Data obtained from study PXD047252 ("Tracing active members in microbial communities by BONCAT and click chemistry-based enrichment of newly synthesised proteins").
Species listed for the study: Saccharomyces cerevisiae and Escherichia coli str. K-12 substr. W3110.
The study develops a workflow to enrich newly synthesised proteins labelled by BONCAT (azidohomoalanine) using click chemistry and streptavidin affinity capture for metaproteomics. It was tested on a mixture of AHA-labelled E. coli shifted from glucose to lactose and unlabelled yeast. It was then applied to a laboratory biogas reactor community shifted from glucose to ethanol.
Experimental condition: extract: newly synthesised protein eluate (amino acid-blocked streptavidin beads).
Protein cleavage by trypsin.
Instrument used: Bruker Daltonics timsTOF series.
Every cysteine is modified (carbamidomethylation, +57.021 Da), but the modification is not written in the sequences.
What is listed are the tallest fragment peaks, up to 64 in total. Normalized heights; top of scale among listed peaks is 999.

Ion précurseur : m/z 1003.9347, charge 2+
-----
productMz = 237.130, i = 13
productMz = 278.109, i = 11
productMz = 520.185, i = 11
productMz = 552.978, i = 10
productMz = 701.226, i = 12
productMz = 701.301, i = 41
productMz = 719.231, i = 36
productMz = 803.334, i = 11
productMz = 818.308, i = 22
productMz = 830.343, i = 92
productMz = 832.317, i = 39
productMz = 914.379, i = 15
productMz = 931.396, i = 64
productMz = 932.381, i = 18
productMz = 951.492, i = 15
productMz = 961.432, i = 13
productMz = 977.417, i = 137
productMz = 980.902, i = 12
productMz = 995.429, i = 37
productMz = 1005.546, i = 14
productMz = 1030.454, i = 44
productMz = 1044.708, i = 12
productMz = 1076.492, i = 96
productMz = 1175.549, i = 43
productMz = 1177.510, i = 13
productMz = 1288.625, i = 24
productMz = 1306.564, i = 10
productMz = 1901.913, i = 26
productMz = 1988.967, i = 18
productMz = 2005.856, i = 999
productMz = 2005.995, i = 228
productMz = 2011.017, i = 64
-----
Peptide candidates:
- SEEEDEIVVFEGCEHAK: 0.90
Molecular formula: C84H127N21O34S | Monoisotopic mass: 2005.8575 Da | Matched intensity: 31% | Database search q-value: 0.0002 | Protein: Fructose-1,6-bisphosphatase class 1 (fbp, Q8XCF0) | Position in protein: 88-104 | Cleavage: one end was not made by the enzyme | Residues whose order the peaks leave open: S1-E6, G12-K17
Peak identities: 701.23 b6-H2O | 701.30 y6 | 719.23 b6 | 830.34 y7 | 832.32 b7 | 931.40 b8 | 977.42 y8 | 995.43 p-NH3++ | 1030.45 b9 | 1076.49 y9 | 1175.55 y10 | 1177.51 b10 | 1288.63 y11 | 1306.56 b11